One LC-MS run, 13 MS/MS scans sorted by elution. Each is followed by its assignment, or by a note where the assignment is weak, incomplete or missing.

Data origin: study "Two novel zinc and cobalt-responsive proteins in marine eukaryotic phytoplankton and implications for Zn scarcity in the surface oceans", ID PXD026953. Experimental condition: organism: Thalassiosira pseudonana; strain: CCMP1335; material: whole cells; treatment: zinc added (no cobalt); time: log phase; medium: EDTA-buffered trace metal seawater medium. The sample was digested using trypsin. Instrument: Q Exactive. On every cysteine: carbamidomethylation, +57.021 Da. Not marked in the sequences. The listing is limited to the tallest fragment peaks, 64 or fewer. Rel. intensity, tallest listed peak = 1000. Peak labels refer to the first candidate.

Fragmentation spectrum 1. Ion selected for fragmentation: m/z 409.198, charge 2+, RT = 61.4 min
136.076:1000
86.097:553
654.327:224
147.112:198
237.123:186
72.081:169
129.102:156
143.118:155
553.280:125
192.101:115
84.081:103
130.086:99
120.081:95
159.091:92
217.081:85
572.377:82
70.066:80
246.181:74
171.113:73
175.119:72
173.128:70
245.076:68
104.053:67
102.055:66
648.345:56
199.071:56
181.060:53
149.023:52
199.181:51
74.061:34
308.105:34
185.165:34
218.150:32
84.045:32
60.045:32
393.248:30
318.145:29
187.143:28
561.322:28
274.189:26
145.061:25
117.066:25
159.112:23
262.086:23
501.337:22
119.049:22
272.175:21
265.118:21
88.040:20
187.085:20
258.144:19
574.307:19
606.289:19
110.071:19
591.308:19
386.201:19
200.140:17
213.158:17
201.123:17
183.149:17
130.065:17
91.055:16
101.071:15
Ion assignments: -
Leading candidate: unassigned
Precursor neutral mass: 816.381 Da

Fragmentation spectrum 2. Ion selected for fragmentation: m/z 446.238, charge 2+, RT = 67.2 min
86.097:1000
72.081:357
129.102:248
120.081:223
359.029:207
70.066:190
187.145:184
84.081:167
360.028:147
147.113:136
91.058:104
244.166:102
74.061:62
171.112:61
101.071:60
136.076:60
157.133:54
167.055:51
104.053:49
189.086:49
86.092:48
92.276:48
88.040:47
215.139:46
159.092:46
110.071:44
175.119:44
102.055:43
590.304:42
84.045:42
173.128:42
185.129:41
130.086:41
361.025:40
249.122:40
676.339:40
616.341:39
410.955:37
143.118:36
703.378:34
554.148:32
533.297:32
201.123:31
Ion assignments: -
Leading candidate: none found
Precursor neutral mass: 890.461 Da

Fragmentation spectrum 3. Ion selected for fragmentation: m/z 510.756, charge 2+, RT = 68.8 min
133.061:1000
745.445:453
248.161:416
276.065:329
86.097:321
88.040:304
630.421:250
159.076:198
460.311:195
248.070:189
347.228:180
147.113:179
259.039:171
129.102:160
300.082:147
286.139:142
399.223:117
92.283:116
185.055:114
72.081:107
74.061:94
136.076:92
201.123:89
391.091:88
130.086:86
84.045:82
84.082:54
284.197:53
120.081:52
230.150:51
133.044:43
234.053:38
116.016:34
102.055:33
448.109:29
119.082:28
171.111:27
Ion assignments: 147.113 -> y1 +K, 248.161 -> y2 +T, 347.228 -> y3 +V, 460.311 -> y4 +L, 630.421 -> y6 +GI, 745.445 -> y7 +D, 276.065 -> b2 +DC, 391.091 -> b3 +D, 448.109 -> b4 +G, 129.102 -> y1-18, 130.086 -> y1-17, 230.150 -> y2-18, 88.040 -> a1, 248.070 -> a2, 171.111 -> internal GI, 201.123 -> internal VT, 284.197 -> internal GIL, 286.139 -> internal DGI, 399.223 -> internal DGIL, 72.081 -> V immonium, 74.061 -> T immonium, 84.082 -> K-17 immonium, 86.097 -> L/I immonium, 133.044 -> C(cam) immonium
Leading candidate: DCDGILVTK, probability 0.99
Calculated monoisotopic mass: 1019.4957 Da; Precursor neutral mass: 1019.497 Da

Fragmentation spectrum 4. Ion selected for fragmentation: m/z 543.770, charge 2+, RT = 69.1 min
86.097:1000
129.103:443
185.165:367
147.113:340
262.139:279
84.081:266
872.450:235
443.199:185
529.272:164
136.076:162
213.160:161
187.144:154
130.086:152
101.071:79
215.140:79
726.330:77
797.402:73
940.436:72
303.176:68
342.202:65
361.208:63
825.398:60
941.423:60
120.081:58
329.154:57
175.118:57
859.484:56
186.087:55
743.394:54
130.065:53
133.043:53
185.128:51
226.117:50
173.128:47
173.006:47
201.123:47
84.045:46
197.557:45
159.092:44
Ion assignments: 147.113 -> y1 +K, 262.139 -> y2 +D, 361.208 -> y3 +V, 329.154 -> b3 +RGD, 443.199 -> b4 +N, 726.330 -> b6 +PW, 825.398 -> b7 +V, 129.103 -> y1-18, 130.086 -> y1-17, 529.272 -> y4-18, 797.402 -> a7, 84.081 -> K-17 immonium, 159.092 -> W immonium
Leading candidate: RGDNPWVDK, probability 0.99
Calculated monoisotopic mass: 1085.5254 Da; Precursor neutral mass: 1085.525 Da

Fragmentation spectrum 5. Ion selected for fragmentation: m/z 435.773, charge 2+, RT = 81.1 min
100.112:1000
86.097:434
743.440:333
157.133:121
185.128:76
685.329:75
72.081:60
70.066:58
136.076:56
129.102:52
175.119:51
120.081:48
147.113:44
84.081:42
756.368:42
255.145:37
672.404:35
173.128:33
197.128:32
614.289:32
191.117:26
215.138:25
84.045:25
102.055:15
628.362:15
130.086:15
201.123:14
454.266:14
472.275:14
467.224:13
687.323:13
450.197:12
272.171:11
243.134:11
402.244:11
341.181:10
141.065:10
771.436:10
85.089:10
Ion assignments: -
Leading candidate: unidentified
Precursor neutral mass: 869.531 Da

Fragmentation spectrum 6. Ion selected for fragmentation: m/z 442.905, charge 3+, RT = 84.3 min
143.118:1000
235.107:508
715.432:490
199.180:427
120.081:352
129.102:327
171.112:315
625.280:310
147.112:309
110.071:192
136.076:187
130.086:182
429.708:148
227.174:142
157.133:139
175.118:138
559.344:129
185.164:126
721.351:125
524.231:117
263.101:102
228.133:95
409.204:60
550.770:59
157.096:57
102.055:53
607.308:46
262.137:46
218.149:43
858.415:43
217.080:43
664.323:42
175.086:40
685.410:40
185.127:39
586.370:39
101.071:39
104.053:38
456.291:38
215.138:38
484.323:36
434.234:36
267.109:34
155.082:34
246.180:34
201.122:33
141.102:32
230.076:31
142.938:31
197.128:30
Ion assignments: 147.112 -> y1 +K, 218.149 -> y2 +A, 664.323 -> y6, 721.351 -> y7 +G, 858.415 -> y8 +H, 429.708 -> y8^2, 550.770 -> y10^2 +LE, 607.308 -> y11^2 +L, 227.174 -> b2 +IL, 129.102 -> y1-18, 130.086 -> y1-17, 201.122 -> y2-17, 199.180 -> a2, 102.055 -> E immonium, 110.071 -> H immonium, 136.076 -> Y immonium
Leading candidate: ILLEHGPEGYAK, probability 0.99
Calculated monoisotopic mass: 1325.6980 Da; Protein: Pyruvate carboxylase (THAPSDRAFT_269908, B8CE42); Precursor neutral mass: 1325.693 Da

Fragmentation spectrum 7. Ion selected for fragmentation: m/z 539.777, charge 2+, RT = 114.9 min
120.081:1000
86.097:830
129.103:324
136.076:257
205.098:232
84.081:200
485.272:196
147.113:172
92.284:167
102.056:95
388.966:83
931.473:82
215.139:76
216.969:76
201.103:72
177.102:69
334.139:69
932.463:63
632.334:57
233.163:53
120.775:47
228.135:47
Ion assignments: 147.113 -> y1 +K, 485.272 -> y5, 632.334 -> y6 +F, 931.473 -> y9 +GEL, 205.098 -> b2 +FG, 334.139 -> b3 +E, 932.463 -> b9, 129.103 -> y1-18, 177.102 -> a2, 84.081 -> K-17 immonium, 86.097 -> L/I immonium, 102.056 -> E immonium, 120.081 -> F immonium
Leading candidate: FGELFPGPSK, probability 0.75
Precursor neutral mass: 1077.539 Da

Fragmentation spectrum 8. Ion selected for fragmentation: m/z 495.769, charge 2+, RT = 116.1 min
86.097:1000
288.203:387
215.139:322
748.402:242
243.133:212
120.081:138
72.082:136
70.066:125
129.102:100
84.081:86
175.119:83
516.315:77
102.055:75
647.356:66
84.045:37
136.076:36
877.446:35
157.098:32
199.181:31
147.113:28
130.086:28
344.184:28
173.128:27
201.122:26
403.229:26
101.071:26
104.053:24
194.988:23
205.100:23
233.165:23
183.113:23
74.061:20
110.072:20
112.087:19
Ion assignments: 175.119 -> y1 +R, 288.203 -> y2 +I, 403.229 -> y3 +D, 516.315 -> y4 +I, 647.356 -> y5 +M, 748.402 -> y6 +T, 877.446 -> y7 +E, 243.133 -> b2 +LE, 344.184 -> b3 +T, 215.139 -> a2, 74.061 -> T immonium, 84.045 -> E-18 immonium, 86.097 -> L/I immonium, 102.055 -> E immonium, 104.053 -> M immonium, 112.087 -> R-17 immonium
Leading candidate: LETMIDIR, probability 0.98
Calculated monoisotopic mass: 989.5216 Da; Precursor neutral mass: 989.523 Da

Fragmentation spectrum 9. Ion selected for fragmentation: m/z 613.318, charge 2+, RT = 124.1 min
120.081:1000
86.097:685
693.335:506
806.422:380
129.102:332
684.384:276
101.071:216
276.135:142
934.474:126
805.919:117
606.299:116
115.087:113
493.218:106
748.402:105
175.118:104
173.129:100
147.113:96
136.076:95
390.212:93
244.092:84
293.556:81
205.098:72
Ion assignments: -
Leading candidate: no reliable match
Precursor neutral mass: 1224.621 Da

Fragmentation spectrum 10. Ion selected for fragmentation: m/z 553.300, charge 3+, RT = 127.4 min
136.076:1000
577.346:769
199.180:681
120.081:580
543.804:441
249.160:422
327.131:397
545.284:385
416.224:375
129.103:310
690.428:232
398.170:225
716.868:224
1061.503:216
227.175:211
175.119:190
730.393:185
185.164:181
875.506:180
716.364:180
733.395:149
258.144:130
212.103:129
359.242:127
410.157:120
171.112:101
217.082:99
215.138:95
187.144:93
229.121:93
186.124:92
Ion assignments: 175.119 -> y1 +R, 545.284 -> y4 +PCL, 730.393 -> y6 +GK, 1061.503 -> y9 +DSE, 716.364 -> y13^2, 227.175 -> b2 +II, 733.395 -> b14-18^2, 199.180 -> a2, 258.144 -> internal GVT, 716.868 -> y13^2+i
Leading candidate: IIGVTIDSEGKPCLR, probability 0.80
Precursor neutral mass: 1656.878 Da
Probably mixed in: QTNAIFAAIR, 2+, precursor 552.81. Ions: 359.242 -> y3, 577.346 -> y5, 690.428 -> y6, 875.506 -> y8

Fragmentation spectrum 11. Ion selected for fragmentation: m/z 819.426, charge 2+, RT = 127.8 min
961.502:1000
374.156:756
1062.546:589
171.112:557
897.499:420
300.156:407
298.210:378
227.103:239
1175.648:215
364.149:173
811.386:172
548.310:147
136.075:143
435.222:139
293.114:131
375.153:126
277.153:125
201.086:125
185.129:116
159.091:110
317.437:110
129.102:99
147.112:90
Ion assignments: 147.112 -> y1 +K, 961.502 -> y8, 1062.546 -> y9 +T, 1175.648 -> y10 +L, 171.112 -> b2 +VA, 300.156 -> b3 +E, 129.102 -> y1-18, 897.499 -> y8-64, 201.086 -> internal AE, 277.153 -> internal YL, 293.114 -> internal EY, 364.149 -> internal AEY, 136.075 -> Y immonium
Leading candidate: VAEYLTPTLM(+15.99)DQLK, probability 0.90
Calculated monoisotopic mass: 1636.8382 Da; Precursor neutral mass: 1636.837 Da

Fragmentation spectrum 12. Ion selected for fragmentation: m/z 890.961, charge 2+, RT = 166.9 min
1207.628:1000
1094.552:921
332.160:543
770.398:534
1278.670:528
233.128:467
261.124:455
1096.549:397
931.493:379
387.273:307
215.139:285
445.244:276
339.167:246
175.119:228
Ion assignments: 175.119 -> y1 +R, 387.273 -> y3 +LV, 931.493 -> y8, 1094.552 -> y9 +Y, 1207.628 -> y10 +L, 1278.670 -> y11 +A, 215.139 -> a2, 233.128 -> internal PY-28, 261.124 -> internal PY, 332.160 -> internal PYA, 445.244 -> internal LPYA
Leading candidate: ELPYALYDSQDVLVR, probability 0.90
Calculated monoisotopic mass: 1779.9043 Da; Protein: Limiting CO2-inducible protein B/C beta carbonyic anhydrase domain-containing protein (THAPSDRAFT_bd1765, B8LE17); Precursor neutral mass: 1779.907 Da

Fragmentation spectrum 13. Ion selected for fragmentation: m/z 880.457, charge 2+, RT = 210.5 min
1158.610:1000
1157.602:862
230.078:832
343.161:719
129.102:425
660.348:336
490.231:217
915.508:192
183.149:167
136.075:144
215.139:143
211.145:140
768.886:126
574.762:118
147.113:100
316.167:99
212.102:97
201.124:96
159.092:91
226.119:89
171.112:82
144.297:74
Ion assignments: 147.113 -> y1 +K, 1157.602 -> y11, 230.078 -> b2 +DN, 343.161 -> b3 +L, 490.231 -> b4 +F, 129.102 -> y1-18, 183.149 -> internal LP-28, 211.145 -> internal LP, 212.102 -> internal PN, 1158.610 -> y11+i
Leading candidate: DNLFLPNLLEAAMNGK, probability 0.90
Calculated monoisotopic mass: 1758.8975 Da; Protein: 3-beta hydroxysteroid dehydrogenase/isomerase domain-containing protein (THAPSDRAFT_4552, B8BZL6); Precursor neutral mass: 1758.899 Da